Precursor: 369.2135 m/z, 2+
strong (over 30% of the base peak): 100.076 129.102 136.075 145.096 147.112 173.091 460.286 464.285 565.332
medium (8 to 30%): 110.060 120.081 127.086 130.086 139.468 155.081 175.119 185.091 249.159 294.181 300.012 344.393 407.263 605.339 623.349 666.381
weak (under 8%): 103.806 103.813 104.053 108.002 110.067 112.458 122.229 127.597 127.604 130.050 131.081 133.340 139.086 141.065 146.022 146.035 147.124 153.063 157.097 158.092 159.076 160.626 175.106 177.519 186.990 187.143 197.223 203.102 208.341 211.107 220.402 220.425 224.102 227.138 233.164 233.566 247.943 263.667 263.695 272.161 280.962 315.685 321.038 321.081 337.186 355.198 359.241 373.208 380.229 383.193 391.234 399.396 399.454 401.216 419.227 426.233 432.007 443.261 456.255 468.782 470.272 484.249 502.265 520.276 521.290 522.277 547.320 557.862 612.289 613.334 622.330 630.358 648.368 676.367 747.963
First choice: ATTGLFK (prob. 99%)
Formula: C34H56N8O10; Precursor mass error: +0.7 ppm; Explained intensity: 51%; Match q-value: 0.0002; Protein: DNA polymerase (2, P03680); Neutral mass: 736.412 Da
Labelled peaks: y(5) (565.332), a(2) (145.096), b(2) (173.091), y(1)-H2O (129.102), y(4) (464.285), y(1) (147.112), y(1)-NH3 (130.086), Imm-F (120.081), b(2)-H2O (155.081), y(6) (666.381), y(2) (294.181), y(3) (407.263), internal TT-H2O (185.091), internal TGL (272.161), internal TG (159.076), y(5)-H2O (547.320), internal TT (203.102), internal TGLF (419.227), internal TT-CO (175.106), internal TG-H2O (141.065), internal TG-CO (131.081), internal TTGL (373.208), b(5)-H2O (426.233), y(6)-H2O (648.368)

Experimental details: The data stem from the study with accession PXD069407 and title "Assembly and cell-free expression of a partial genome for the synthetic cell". Conditions of this sample: material: cell-free expression reaction (PURE system); time: 16 h at 37 °C; extract: tryptic digest. Peptides were generated by digestion with trypsin. Acquired on Q Exactive.